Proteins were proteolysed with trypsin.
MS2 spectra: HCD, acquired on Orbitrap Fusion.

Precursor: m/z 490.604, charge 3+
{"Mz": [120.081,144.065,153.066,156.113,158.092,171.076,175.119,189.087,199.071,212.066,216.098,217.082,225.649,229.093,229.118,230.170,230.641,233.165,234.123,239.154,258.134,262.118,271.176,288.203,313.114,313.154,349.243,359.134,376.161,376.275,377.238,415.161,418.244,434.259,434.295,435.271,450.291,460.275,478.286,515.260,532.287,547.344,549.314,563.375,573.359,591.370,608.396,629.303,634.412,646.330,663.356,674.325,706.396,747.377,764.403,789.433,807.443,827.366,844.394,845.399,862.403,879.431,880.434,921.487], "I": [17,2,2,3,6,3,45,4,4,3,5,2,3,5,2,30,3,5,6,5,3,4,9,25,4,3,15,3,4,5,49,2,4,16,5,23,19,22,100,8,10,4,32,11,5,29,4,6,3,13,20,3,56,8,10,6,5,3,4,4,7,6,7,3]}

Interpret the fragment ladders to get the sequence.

Precursor (3+) at m/z 490.604: neutral mass 1468.790 Da.

y fragments, read from the C-terminus, starting with one water and one proton (19.018):
y1 175.119: +156.101 = R
y2 288.203: +113.084 = L/I
y3 435.271: +147.068 = F
y4 549.314: +114.043 = N
y5 663.356: +114.042 = N
y6 764.403: +101.047 = T
y7 879.431: +115.028 = D
Taking the last y ion from MH+ leaves 590.37 = an unread stretch

b-ion series, N-terminus onward, starting at 1.007 (a proton):
b1 377.238: +376.231 = F with the terminal +229.16
b2 478.286: +101.048 = T
b3 591.370: +113.084 = L/I
b4 706.396: +115.026 = D
b5 807.443: +101.047 = T
b6 921.487: +114.044 = N

Sequence matched: [+229.1629]-FTLDTNNFIR (theoretical mass 1468.788 Da). The mass differences alone cannot distinguish L from I.

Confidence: 99%
Annotation: 478.286 is b2, 706.396 is b4, 377.238 is b1, 175.119 is y1, 549.314 is y4, 230.170 is whole tag, 591.370 is b3, 288.203 is y2, 435.271 is y3, 460.275 is b2-18, 663.356 is y5, 450.291 is a2, 120.081 is immonium F, 349.243 is a1, 646.330 is y5-17, 563.375 is a3, 764.403 is y6, 532.287 is y4-17, 271.176 is y2-17, 747.377 is y6-17, 880.434 is y7+i, 862.403 is y7-17, 879.431 is y7, 789.433 is b5-18, 234.123 is internal NF-28, 158.092 is y1-17, 229.093 is internal NN, 573.359 is b3-18, 216.098 is internal TN, 807.443 is b5, 199.071 is internal DT-18, 262.118 is internal NF, 418.244 is y3-17, 189.087 is internal DT-28, 376.161 is internal NNF, 921.487 is b6, 229.118 is internal LD, 217.082 is internal DT